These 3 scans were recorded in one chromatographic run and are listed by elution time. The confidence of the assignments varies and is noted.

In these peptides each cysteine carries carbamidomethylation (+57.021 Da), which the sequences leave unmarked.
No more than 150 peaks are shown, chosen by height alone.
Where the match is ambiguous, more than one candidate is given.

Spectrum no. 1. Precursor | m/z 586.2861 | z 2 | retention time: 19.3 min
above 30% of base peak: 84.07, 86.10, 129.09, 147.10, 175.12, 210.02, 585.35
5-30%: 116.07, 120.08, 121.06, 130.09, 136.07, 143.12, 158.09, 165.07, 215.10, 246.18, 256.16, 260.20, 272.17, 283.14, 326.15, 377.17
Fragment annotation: none made
ID: not identified

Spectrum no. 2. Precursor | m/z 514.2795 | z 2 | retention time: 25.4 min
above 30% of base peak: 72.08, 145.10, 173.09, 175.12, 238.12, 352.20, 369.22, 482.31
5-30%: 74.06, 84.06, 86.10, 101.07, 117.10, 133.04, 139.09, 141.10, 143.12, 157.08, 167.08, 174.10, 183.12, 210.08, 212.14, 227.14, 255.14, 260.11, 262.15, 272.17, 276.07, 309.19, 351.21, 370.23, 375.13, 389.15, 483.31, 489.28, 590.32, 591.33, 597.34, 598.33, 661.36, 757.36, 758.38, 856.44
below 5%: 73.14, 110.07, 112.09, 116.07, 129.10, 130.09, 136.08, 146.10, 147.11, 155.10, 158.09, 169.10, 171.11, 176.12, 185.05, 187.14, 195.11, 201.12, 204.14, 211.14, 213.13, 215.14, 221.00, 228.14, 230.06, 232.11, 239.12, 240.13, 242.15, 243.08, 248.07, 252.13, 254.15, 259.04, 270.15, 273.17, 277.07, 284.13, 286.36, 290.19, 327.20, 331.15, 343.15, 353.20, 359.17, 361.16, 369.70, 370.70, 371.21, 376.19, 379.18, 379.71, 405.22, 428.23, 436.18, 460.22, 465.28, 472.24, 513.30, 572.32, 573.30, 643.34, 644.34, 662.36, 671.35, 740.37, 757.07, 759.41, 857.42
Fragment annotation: none made
ID: no peptide assigned

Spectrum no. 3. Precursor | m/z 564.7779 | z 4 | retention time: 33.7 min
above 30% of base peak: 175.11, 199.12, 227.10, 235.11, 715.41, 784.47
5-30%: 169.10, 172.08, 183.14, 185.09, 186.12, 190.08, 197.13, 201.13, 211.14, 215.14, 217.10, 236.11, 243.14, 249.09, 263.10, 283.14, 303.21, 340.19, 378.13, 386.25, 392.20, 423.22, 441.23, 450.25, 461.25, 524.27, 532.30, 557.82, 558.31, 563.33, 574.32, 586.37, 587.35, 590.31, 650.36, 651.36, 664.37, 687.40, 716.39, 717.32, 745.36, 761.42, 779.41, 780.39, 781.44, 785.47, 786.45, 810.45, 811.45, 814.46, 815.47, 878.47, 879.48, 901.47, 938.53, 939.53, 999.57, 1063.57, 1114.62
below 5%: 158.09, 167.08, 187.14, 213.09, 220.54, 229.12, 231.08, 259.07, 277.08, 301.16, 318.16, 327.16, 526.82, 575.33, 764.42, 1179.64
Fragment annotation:
ion	m/z
y(2) +KR	303.21
y(3) +M[Oxidation]	450.25
y(5) +SI	650.36
y(6) +E	779.41
y(7) +V	878.47
y(9) +GK	1063.57
y(9)++	532.30
b(2) +DF	263.10
y(1)-NH3	158.09
y(3)-CH4SO	386.25
y(5)-CH4SO	586.37
y(6)-CH4SO	715.41
y(10)-CH4SO	1114.62
a(2)	235.11
int PEL	340.19
int PELT	441.23
a(2) isotope	236.11
ID: DFPELTM[Oxidation]EVDGKVESIM[Oxidation]KR
Conf.: probable
Could also be: -
Mods: oxidation on M7 and oxidation on M17 | Explained intensity: 33%

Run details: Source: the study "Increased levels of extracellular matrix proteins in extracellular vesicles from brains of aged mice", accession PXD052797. Sample: Mus musculus. Sample details: strain: C57BL/6J; material: brain extracellular vesicles. Proteins were cut into peptides with trypsin. Mass spectrometer used: Q Exactive HF.